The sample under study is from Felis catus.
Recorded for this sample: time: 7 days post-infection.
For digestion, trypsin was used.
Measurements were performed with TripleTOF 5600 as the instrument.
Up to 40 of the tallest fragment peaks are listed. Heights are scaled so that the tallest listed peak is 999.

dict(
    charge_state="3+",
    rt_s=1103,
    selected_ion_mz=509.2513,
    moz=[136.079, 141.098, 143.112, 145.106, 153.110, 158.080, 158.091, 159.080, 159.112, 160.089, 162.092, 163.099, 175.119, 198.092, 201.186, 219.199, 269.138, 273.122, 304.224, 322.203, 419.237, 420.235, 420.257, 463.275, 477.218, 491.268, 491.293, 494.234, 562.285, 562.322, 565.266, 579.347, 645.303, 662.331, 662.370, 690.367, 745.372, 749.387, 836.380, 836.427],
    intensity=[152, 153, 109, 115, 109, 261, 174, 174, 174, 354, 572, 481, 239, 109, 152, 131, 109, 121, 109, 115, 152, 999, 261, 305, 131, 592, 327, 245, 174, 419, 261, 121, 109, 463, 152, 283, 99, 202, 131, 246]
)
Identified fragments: 175.119: y1 +R, 494.234: y4 +FGD, 565.266: y5 +A, 662.331: y6 +P, 836.380: y8 +SS, 420.235: b1 +[iTRAQ8plex]-D, 491.268: b2 +A, 562.322: b3 +A, 690.367: b4 +Q, 158.091: y1-NH3, 273.122: y2-NH3, 477.218: y4-NH3, 645.303: y6-NH3, 463.275: a2, 662.370: a4
Top hit: [iTRAQ8plex]-DAAQSSPAFGDR, confident
Modified residues: an iTRAQ 8-plex tag on the N-terminus
Calculated monoisotopic mass: 1524.7475 Da
Precursor mass error: -10.1 ppm
Bond coverage: 8 of 11
Protein's organism: Felis catus
Order not shown by the fragments: F9-D11